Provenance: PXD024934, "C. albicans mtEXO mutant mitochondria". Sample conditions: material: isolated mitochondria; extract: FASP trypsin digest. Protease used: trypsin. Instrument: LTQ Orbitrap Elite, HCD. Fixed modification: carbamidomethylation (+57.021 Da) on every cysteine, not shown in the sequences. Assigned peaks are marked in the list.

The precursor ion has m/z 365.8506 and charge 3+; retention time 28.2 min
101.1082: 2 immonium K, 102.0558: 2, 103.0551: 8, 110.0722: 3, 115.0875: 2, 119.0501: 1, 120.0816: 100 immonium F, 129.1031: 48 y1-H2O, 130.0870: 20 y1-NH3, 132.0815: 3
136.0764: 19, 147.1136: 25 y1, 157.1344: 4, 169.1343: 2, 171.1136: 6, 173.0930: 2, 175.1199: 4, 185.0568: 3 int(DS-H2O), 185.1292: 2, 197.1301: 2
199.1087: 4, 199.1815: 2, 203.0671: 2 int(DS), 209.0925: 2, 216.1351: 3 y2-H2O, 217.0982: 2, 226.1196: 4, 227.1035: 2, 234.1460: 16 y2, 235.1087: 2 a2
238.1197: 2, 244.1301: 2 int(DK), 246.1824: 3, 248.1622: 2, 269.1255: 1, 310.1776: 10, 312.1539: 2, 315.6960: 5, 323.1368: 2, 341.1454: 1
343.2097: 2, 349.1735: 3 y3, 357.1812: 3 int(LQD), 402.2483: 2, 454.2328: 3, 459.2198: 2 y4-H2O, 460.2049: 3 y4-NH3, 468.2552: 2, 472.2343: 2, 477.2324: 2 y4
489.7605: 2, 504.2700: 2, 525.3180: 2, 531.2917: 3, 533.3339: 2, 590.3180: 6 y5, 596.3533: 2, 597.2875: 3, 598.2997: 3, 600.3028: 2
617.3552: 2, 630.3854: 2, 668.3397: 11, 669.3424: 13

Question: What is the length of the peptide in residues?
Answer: It contains 9 residues.

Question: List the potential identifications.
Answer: FDDKLQDSK (99%)

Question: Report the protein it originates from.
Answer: Dihydrolipoamide dehydrogenase-binding protein of pyruvate dehydrogenase complex (PDX1, Q5AKV6), residues 386 to 394.